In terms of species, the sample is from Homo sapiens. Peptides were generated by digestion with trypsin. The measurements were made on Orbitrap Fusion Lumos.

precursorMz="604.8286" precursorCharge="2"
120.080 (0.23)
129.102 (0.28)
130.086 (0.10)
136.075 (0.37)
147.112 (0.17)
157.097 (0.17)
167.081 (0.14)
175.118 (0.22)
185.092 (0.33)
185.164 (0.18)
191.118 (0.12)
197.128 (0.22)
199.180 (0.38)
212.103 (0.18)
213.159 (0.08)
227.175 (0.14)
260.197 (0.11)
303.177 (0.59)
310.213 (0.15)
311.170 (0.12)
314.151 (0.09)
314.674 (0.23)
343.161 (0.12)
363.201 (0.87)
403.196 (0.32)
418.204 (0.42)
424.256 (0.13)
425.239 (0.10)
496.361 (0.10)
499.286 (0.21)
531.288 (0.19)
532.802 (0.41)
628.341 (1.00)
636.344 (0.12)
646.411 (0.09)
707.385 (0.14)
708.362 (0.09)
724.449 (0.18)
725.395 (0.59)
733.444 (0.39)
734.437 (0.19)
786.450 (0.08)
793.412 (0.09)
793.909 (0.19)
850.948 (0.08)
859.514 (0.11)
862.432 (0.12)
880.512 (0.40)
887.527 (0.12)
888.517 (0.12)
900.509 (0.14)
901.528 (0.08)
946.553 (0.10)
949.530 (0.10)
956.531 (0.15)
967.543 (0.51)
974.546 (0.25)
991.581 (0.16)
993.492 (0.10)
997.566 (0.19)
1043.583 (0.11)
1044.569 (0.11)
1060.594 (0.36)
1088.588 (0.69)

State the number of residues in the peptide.
The peptide has 12 residues.

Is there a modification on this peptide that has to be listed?
No, there is none to report.

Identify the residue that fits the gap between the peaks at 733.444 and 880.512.
The peaks are 147.068 apart, matching phenylalanine (F) with residue mass 147.068.

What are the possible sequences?
GSPSFSTTALLK - very strong, 99%

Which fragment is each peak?
120.08 is immonium F, 129.10 is y1-H2O, 130.09 is y1-NH3, 147.11 is y1, 260.20 is y2, 532.80 is y10++, 646.41 is y6, 733.44 is y7, 880.51 is y8, 949.53 is y9-H2O, 967.54 is y9

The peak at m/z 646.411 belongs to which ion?
Peak m/z 646.411 -> y6: the last 6 residues (TTALLK), charge 1+.